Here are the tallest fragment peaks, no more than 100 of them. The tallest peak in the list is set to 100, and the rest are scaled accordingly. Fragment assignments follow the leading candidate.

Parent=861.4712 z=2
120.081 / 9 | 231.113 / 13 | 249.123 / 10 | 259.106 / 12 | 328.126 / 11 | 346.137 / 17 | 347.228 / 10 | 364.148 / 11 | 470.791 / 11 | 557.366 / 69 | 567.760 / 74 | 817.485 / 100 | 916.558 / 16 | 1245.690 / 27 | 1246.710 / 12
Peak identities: 347.228 y3 +SLK, 557.366 y5 +PI, 817.485 y7 +PY, 916.558 y8 +V, 1245.690 y11 +TDL, 364.148 b3 +EFS, 259.106 b2-H2O, 346.137 b3-H2O, 249.123 a2, 120.081 immonium F
Sequence: EFSITDLVPYPISLK, probability 0.90
Chemical formula: C82H128N16O24
Monoisotopic mass: 1720.9287 Da
Share of listed intensity explained: 70%
Bonds covered: 6 of 14
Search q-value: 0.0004
Neutral mass: 1720.928 Da
Residues the ladder does not order: E1-S3, T5-L7, P9-Y10, P11-I12, S13-K15

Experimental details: The sample originates from Xenopus laevis. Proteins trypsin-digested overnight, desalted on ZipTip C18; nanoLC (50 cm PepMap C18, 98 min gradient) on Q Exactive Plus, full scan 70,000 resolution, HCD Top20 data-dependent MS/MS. Digestion of the proteins employed trypsin. MS instrument: Q Exactive Plus.